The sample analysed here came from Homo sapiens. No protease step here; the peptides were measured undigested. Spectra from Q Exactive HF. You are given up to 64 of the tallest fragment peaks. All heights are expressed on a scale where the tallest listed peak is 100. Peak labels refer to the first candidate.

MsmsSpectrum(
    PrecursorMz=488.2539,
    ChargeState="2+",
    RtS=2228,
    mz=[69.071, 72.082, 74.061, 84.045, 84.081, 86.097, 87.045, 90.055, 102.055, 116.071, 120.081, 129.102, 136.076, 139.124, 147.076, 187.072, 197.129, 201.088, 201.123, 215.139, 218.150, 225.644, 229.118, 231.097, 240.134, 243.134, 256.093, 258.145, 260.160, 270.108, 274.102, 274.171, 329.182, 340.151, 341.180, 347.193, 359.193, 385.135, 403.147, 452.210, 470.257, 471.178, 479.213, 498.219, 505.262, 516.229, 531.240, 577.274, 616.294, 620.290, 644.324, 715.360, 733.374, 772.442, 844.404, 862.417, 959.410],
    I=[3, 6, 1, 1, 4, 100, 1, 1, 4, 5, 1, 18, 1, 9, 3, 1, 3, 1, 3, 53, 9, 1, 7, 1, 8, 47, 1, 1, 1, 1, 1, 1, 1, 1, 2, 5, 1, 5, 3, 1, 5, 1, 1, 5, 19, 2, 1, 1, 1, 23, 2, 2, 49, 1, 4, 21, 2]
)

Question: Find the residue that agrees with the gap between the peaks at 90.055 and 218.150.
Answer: The gap comes to 128.095. The residue that fits is lysine (K), residue mass 128.095.

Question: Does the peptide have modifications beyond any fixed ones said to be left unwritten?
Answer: No, none.

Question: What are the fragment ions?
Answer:
90.055,y(1) +A
218.150,y(2) +K
347.193,y(3) +E
505.262,y(5) +GT
620.290,y(6) +D
733.374,y(7) +I
862.417,y(8) +E
243.134,b(2) +IE
201.123,y(2)-NH3
329.182,y(3)-H2O
715.360,y(7)-H2O
844.404,y(8)-H2O
215.139,a(2)
229.118,ID internal
231.097,TE internal
240.134,EK-H2O internal
256.093,DGT-H2O internal
258.145,EK internal
274.102,DGT internal
341.180,TEK-H2O internal
359.193,TEK internal
403.147,DGTE internal
74.061,immonium T
84.045,immonium E-H2O
84.081,immonium K-NH3
86.097,immonium L/I
102.055,immonium E

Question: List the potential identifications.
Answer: IEIDGTEKA [near certain]